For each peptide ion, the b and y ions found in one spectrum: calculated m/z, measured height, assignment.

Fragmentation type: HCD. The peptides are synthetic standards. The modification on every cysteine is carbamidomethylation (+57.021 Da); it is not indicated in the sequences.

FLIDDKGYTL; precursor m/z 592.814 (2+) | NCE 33
132.102 (18) y1;
261.160 (100) b2;
374.244 (2) b3;
462.737 (3) y8(2+);
489.271 (2) b4;
581.329 (20) y5;
604.298 (2) b5;
696.356 (29) y6;
732.393 (2) b6;
789.414 (4) b7;
811.383 (63) y7;
924.467 (83) y8;
952.477 (5) b8;
1037.551 (9) y9;
1053.525 (2) b9

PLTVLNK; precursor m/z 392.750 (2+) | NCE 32
147.113 (100) y1;
211.144 (55) b2;
261.156 (85) y2;
312.192 (26) b3;
374.240 (55) y3;
411.260 (17) b4;
473.308 (15) y4;
574.356 (79) y5;
687.440 (48) y6

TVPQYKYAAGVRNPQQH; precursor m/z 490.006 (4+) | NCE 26
156.077 (6) y1;
201.123 (9) b2;
440.732 (1) b7(2+);
468.244 (1) y8(2+);
503.762 (2) y9(2+);
539.281 (2) y10(2+);
553.950 (2) y14(3+);
586.301 (100) y15(3+);
620.813 (2) y11(2+);
684.860 (2) y12(2+);
766.392 (7) y13(2+)

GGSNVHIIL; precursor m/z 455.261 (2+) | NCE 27
115.050 (18) b2;
132.102 (92) y1;
202.082 (13) b3;
245.186 (21) y2;
276.630 (2) b6(2+);
316.125 (3) b4;
333.172 (8) b7(2+);
389.714 (3) b8(2+);
398.240 (2) y7(2+);
415.194 (5) b5;
495.329 (16) y4;
552.253 (38) b6;
594.397 (10) y5;
665.337 (100) b7;
708.440 (12) y6;
778.421 (55) b8;
795.472 (12) y7

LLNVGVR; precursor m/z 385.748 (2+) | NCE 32
175.119 (14) y1;
227.175 (11) b2;
274.187 (2) y2;
331.209 (18) y3;
341.218 (3) b3;
430.277 (17) y4;
544.320 (100) y5;
657.404 (28) y6

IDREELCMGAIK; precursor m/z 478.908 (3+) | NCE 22
147.113 (10) y1;
229.118 (4) b2;
257.635 (1) b4(2+);
260.152 (6) y5(2+);
260.197 (4) y2;
322.156 (15) b5(2+);
331.234 (3) y3;
340.167 (24) y6(2+);
378.698 (16) b6(2+);
385.219 (1) b3;
388.255 (44) y4;
396.709 (10) y7(2+);
458.713 (20) b7(2+);
514.262 (2) b4;
519.296 (67) y5;
524.234 (3) b8(2+);
552.744 (3) b9(2+);
588.263 (3) b10(2+);
603.802 (18) y10(2+);
643.305 (55) b5;
661.316 (100) y11(2+);
679.327 (64) y6;
756.389 (31) b6;
792.411 (6) y7;
916.419 (11) b7;
1175.518 (3) b10

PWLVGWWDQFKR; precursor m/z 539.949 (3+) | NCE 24
284.139 (41) b2;
397.223 (14) b3;
440.227 (9) y6(2+);
496.292 (5) b4;
533.267 (9) y7(2+);
561.778 (32) y8(2+);
578.341 (9) y4;
611.312 (41) y9(2+);
667.854 (100) y10(2+);
693.368 (18) y5;
739.393 (9) b6;
760.893 (50) y11(2+);
879.447 (9) y6;
1122.548 (5) y8

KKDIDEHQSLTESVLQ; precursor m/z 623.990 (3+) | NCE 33
129.102 (48) b2(2+);
147.076 (100) y1;
257.197 (3) b2;
260.160 (32) y2;
372.224 (2) b3;
497.751 (2) b8(2+);
541.267 (4) b9(2+);
597.809 (8) b10(2+);
600.335 (3) b5;
648.333 (7) b11(2+);
712.854 (9) b12(2+);
729.378 (2) b6;
756.370 (19) b13(2+);
805.905 (13) b14(2+);
862.447 (5) b15(2+);
866.437 (2) b7;
994.495 (2) b8;
1004.526 (3) y9;
1194.611 (1) b10

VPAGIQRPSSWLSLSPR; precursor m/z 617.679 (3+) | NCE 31
197.128 (9) b2;
268.166 (2) b3;
272.172 (2) y2;
359.204 (3) y3;
472.288 (4) y4;
559.320 (20) y5;
643.354 (3) y11(2+);
672.404 (7) y6;
707.383 (17) y12(2+);
763.926 (7) y13(2+);
792.436 (68) y14(2+);
827.955 (100) y15(2+);
858.483 (2) y7;
876.481 (40) y16(2+);
1129.600 (3) y10